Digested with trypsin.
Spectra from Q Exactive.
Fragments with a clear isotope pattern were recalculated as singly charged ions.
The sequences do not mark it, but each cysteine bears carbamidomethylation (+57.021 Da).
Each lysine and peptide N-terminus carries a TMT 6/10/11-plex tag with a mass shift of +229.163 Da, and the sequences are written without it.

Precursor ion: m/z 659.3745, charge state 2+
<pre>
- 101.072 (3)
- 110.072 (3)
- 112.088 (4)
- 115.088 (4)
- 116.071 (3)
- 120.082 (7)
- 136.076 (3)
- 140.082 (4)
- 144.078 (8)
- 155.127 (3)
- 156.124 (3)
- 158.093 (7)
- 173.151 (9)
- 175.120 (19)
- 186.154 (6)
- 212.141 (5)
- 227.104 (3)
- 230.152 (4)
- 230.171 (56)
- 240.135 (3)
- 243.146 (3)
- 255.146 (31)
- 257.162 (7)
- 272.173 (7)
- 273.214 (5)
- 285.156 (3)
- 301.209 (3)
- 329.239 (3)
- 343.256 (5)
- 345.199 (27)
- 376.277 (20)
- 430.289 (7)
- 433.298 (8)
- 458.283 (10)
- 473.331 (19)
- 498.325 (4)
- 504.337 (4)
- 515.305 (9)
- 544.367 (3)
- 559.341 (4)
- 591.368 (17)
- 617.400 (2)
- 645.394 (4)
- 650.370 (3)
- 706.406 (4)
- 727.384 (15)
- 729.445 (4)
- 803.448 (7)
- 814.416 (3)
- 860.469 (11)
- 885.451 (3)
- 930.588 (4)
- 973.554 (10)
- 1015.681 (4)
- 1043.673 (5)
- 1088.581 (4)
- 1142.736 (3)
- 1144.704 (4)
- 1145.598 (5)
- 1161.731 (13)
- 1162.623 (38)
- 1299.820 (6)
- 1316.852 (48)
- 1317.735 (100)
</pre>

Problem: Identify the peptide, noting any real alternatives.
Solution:
  DLGPDSAGK	99%

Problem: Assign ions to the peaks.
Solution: tag ion (230.17); b1 (345.20); y1 (376.28); a2 (430.29); y2 (433.30); b2 (458.28); y3 (504.34); b3 (515.31); y4 (591.37); prec-H2O++ (650.37); b5 (727.38); y6 (803.45); b6 (814.42); y7 (860.47); b7 (885.45); y8 (973.55)

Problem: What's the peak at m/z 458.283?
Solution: The signal at m/z 458.283 is annotated b2: the first 2 residues (DL), charge 1+.

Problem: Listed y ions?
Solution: y1, y2, y3, y4, y6, y7 and y8.

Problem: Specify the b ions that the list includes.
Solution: b1, b2, b3, b5, b6 and b7.

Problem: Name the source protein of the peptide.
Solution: DUF2950 domain-containing protein (H16_A1273, Q0KC58), residues 279 to 287.